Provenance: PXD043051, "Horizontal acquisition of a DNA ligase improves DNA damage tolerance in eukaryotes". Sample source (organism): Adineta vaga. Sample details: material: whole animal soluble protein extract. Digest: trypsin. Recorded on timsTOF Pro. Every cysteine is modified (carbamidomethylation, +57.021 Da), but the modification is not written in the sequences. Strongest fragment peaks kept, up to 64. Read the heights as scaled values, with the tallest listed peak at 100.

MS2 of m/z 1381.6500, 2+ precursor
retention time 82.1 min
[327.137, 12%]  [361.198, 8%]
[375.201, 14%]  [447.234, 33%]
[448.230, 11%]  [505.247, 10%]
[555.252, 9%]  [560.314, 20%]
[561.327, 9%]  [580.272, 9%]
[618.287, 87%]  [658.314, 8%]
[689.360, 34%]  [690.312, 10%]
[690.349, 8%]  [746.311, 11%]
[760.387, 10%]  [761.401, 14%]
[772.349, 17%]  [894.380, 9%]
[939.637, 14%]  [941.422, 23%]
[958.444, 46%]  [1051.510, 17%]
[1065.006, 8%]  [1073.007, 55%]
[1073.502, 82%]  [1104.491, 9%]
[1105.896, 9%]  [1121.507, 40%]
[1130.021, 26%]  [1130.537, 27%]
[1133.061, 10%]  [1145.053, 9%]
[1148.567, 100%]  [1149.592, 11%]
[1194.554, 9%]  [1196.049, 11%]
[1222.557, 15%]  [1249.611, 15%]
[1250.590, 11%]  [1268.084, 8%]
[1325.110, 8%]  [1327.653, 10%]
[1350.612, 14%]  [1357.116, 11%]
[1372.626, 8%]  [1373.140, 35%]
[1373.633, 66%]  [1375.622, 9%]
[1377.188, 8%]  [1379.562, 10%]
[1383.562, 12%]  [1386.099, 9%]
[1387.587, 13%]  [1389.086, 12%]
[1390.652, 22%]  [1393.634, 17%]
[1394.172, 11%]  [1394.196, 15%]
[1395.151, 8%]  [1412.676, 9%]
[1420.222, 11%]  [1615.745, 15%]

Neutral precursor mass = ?
That works out to 2761.285 Da: (m/z − 1.00728) × 2.

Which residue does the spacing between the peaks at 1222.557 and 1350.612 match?
A difference of 128.055 is observed; it matches glutamine (Q), residue mass 128.059.

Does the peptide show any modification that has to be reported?
No, there is none to report.

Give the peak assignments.
375.201	b3
447.234	y4
560.314	y5
618.287	b5
689.360	y6
760.387	y7
772.349	b7
941.422	b8-NH3
958.444	b8
1051.510	y9
1073.007	y18^2
1073.502	y18^2+i
1104.491	b9-NH3
1121.507	b9
1130.021	y19^2
1130.537	y10-H2O
1148.567	y10
1194.554	y20^2
1222.557	b10
1249.611	y11
1268.084	y21^2
1350.612	b11
1372.626	precursor-H2O^2
1373.140	precursor-NH3^2
1373.633	precursor-NH3^2+i
1412.676	y12

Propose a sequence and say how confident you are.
{"NLFENPGWYTQYTPYQAELSQGR": 0.99}

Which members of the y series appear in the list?
y4, y5, y6, y7, y9, y10, y11, y12, y18, y19, y20 and y21.